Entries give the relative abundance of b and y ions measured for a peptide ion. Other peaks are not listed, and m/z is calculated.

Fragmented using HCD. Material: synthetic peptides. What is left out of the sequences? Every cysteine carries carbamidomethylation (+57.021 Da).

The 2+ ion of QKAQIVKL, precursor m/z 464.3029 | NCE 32
260.197(100.0) y2
671.445(37.0) y6
398.756(32.0) b7^2+
132.102(29.0) y1
359.265(28.0) y3
328.198(14.0) b3
472.349(13.0) y4
668.409(12.0) b6
600.408(10.0) y5
569.341(9.0) b5
400.274(8.0) y7^2+
796.504(5.0) b7
257.161(4.0) b2
285.174(4.0) b5^2+
799.540(4.0) y7
334.708(3.0) b6^2+

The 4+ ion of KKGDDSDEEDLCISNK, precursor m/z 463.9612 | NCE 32
129.102(100.0) b2^2+
560.225(71.0) b10^2+
348.188(63.0) y3
461.272(61.0) y4
621.302(53.0) y5
147.113(22.0) y1
261.156(20.0) y2
438.191(19.0) b8^2+
429.246(17.0) b4
746.332(17.0) b7
502.712(15.0) b9^2+
373.669(13.0) b7^2+
875.374(13.0) b8
1119.444(13.0) b10
616.768(10.0) b11^2+
131.081(9.0) y2^2+
311.155(9.0) y5^2+
544.273(9.0) b5
734.387(8.0) y6
257.197(4.0) b2
631.305(4.0) b6
1004.417(4.0) b9
231.140(3.0) y4^2+
367.697(2.0) y6^2+
849.413(2.0) y7
1232.528(2.0) b11

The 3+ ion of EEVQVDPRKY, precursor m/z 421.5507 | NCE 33
563.330(100.0) y4
282.169(91.0) y4^2+
182.081(8.0) y1
678.357(7.0) y5
259.092(6.0) b2
466.277(6.0) y3
777.425(5.0) y6
310.176(4.0) y2
389.216(4.0) y6^2+
453.246(4.0) y7^2+
339.682(3.0) y5^2+
502.780(3.0) y8^2+
905.484(2.0) y7
358.161(1.0) b3

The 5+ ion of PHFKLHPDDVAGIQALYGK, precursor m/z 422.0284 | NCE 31
544.270(100.0) b9^2+
367.198(93.0) y3
593.804(81.0) b10^2+
204.134(77.0) y2
235.119(74.0) b2
657.833(57.0) b12^2+
551.319(50.0) y5
480.282(34.0) y4
147.113(24.0) y1
760.425(17.0) b6
629.322(15.0) b11^2+
679.377(11.0) y6
486.756(9.0) b8^2+
363.182(8.0) b9^3+
382.187(6.0) b3
380.716(5.0) b6^2+
714.375(5.0) b13^2+
510.282(3.0) b4
240.644(2.0) y4^2+
1314.659(2.0) b12
184.102(1.0) y3^2+
623.366(1.0) b5
778.404(1.0) b14^2+

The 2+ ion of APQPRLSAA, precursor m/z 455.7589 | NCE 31
614.362(100.0) y6
742.421(32.0) y7
420.240(21.0) y8^2+
169.097(8.0) b2
839.473(7.0) y8
375.716(4.0) b7^2+
750.426(4.0) b7
161.092(3.0) y2
297.156(3.0) b3
517.309(3.0) y5
411.235(2.0) b8^2+
821.463(2.0) b8

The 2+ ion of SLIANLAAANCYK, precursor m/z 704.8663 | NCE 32
797.361(100.0) y7
201.123(75.0) b2
726.324(64.0) y6
1095.525(46.0) y10
314.207(39.0) b3
655.287(38.0) y5
1024.488(36.0) y9
584.250(30.0) y4
910.445(28.0) y8
470.207(26.0) y3
385.245(11.0) b4
310.176(10.0) y2
612.372(10.0) b6
1208.609(9.0) y11
499.287(7.0) b5
147.113(5.0) y1
683.409(1.0) b7

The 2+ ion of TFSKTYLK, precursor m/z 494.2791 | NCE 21
739.435(100.0) y6
249.123(38.0) b2
443.755(22.0) y7^2+
147.113(18.0) y1
841.445(18.0) b7
370.221(12.0) y6^2+
524.308(8.0) y4
652.403(7.0) y5
336.155(4.0) b3
728.361(4.0) b6
260.197(3.0) y2
886.503(3.0) y7
423.260(2.0) y3
464.250(1.0) b4